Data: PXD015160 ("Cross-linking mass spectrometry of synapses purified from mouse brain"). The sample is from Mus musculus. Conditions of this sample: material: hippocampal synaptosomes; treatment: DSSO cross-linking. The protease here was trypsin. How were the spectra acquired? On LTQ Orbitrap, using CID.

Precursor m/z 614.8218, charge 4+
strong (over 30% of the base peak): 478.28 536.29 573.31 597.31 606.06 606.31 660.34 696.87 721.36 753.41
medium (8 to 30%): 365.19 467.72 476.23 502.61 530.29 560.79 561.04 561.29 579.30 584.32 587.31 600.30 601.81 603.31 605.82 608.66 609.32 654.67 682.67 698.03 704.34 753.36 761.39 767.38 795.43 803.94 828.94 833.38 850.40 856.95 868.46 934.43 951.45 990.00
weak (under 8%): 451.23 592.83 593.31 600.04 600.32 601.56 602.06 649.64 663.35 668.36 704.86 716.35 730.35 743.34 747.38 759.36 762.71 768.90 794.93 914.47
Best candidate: VVHDYRQGIVPAGLTENELW(kyn)R
Probability correct: 85%
Next best: another sequence or form 15%
Modified residues: oxidation to kynurenine on W20; Intensity explained: 47%; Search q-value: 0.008; Source protein: Sideroflexin-1 (Sfxn1, Q99JR1); Taxon: Mus musculus
Fragment ions: y2 = 365.19, b4 = 451.23, y7-NH3 2+ = 467.72, y7 2+ = 476.23, y3 = 478.28, b14 3+ = 502.61, b15 3+ = 536.29, y9 2+ = 561.29, b16 3+ = 579.30, b10 2+ = 584.32, b18 3+ = 660.34, b12 2+ = 668.36, b13 2+ = 696.87, b19 3+ = 698.03, y5-NH3 = 704.34, y5 = 721.36, b14 2+ = 753.41, b20 3+ = 761.39, b15-H2O 2+ = 794.93, b15-H2O 2+ isotope = 795.43, b15 2+ = 803.94, y6-NH3 = 833.38, y6 = 850.40, b16 2+ = 868.46, y7-NH3 = 934.43, y7 = 951.45, b18 2+ = 990.00